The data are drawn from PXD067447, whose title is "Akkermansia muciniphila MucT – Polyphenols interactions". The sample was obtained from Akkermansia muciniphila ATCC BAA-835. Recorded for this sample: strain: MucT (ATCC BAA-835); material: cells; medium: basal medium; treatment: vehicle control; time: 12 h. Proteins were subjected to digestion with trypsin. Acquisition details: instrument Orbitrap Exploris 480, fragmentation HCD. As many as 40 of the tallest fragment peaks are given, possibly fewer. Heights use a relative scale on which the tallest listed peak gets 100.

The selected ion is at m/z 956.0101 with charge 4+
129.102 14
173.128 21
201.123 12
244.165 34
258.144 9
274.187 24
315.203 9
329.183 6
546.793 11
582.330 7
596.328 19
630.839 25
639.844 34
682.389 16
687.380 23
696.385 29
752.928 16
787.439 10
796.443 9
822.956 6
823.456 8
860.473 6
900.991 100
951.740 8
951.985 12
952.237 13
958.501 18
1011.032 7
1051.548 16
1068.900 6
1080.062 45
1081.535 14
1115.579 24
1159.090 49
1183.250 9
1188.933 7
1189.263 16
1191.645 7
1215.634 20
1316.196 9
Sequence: SLGAQAIKHDAVSIISAGWDPGTDSVIRTLMLAMAPK
Reliability: 0.90
Mods: none
Monoisotopic mass: 3820.0016 Da
Intensity explained: 85%
Backbone bonds with an ion: 15 of 36
Source protein: Meso-diaminopimelate D-dehydrogenase (Amuc_0581, B2UPE1)
Protein's organism: Akkermansia muciniphila
Order not shown by the fragments: S1-L2, Q5-A11, P21-M34, P36-K37
Identified fragments: 129.102 (y1-H2O), 173.128 (a2), 201.123 (b2), 244.165 (y2), 258.144 (b3), 315.203 (y3), 329.183 (b4), 546.793 (b11²⁺), 596.328 (b12²⁺), 630.839 (b13-H2O²⁺), 639.844 (b13²⁺), 687.380 (b14-H2O²⁺), 696.385 (b14²⁺), 752.928 (b15²⁺), 787.439 (b16-H2O²⁺), 796.443 (b16²⁺), 822.956 (b17-H2O²⁺), 823.456 (b17-NH3²⁺), 860.473 (b18²⁺), 900.991 (y17²⁺), 951.740 (prec-NH3⁴⁺), 951.985 (prec-NH3⁴⁺ M+1), 952.237 (prec-NH3⁴⁺ M+2), 958.501 (y18²⁺), 1011.032 (b20²⁺), 1051.548 (y19²⁺), 1080.062 (y20²⁺), 1115.579 (y21²⁺), 1159.090 (y22²⁺), 1191.645 (b12), 1215.634 (y23²⁺)